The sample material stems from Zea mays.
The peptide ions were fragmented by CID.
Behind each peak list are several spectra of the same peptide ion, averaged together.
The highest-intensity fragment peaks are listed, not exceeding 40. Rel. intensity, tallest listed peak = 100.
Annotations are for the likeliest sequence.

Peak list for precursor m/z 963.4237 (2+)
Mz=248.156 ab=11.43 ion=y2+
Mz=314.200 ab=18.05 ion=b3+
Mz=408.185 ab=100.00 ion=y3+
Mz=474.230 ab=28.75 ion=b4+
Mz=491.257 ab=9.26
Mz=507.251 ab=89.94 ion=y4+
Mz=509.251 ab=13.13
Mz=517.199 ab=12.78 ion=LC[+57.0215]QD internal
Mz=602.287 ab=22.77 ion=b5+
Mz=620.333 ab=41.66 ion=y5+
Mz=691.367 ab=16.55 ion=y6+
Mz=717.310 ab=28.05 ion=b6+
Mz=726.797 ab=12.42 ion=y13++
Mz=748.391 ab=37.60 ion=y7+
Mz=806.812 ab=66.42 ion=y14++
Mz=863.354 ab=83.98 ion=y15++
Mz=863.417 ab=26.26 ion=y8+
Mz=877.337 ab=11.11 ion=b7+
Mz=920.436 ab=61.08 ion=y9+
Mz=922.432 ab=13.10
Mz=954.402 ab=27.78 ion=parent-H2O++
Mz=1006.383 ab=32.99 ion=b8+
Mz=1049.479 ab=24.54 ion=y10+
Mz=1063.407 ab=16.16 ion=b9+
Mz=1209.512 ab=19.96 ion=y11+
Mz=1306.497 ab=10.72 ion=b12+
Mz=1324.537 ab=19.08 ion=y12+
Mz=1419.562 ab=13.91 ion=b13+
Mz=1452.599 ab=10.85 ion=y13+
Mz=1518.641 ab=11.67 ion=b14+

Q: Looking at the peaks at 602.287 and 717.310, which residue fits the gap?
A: They sit 115.023 apart, and that matches aspartate (D) (residue mass 115.027).

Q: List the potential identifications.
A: SILC[+57.0215]QDC[+57.0215]EGN[+0.9840]GAIVC[+57.0215]TK, 0.99

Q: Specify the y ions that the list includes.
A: y2, y3, y4, y5, y6, y7, y8, y9, y10, y11, y12, y13, y14 and y15.

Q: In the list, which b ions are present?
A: b3, b4, b5, b6, b7, b8, b9, b12, b13 and b14.